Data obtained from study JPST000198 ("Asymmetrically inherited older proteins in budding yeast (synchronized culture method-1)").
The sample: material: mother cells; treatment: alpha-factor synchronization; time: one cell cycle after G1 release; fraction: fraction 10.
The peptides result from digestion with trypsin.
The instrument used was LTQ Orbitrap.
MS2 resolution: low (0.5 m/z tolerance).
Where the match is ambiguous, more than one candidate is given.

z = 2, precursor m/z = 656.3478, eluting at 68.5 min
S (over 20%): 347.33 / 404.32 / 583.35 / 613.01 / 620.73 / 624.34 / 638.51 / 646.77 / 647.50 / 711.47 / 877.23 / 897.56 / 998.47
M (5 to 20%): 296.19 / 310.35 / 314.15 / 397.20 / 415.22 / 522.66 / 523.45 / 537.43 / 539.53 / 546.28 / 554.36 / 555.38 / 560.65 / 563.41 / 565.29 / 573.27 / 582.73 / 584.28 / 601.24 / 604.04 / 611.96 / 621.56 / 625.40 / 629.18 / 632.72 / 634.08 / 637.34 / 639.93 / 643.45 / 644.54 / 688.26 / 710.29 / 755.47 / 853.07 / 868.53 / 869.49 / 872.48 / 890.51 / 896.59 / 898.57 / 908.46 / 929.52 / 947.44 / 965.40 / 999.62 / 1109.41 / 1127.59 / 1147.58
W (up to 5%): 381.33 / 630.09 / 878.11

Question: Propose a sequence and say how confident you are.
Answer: SPETWSTLGSIK[Label:13C(6)]
Est. probability: 0.99

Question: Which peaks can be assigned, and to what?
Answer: b3-H2O = 296.19; b3 = 314.15; y7-H2O++ = 347.33; b4-H2O = 397.20; b4 = 415.22; y5 = 523.45; y10-H2O++ = 555.38; a5 = 573.27; b5-H2O = 583.35; b5 = 601.24; y11++ = 613.01; y6 = 624.34; y6 isotope = 625.40; parent-H2O++ = 647.50; b6 = 688.26; y7 = 711.47; y8 = 897.56; y8 isotope = 898.57; y9 = 998.47; y9 isotope = 999.62; y10 = 1127.59

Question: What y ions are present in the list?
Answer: y5, y6, y7, y8, y9, y10 and y11.

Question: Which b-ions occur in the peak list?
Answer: b3, b4, b5 and b6.

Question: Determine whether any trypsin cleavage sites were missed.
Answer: Zero missed sites.

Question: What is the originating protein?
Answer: Assembly chaperone of RPL4 (ACL4, Q03771), residues 162 to 173.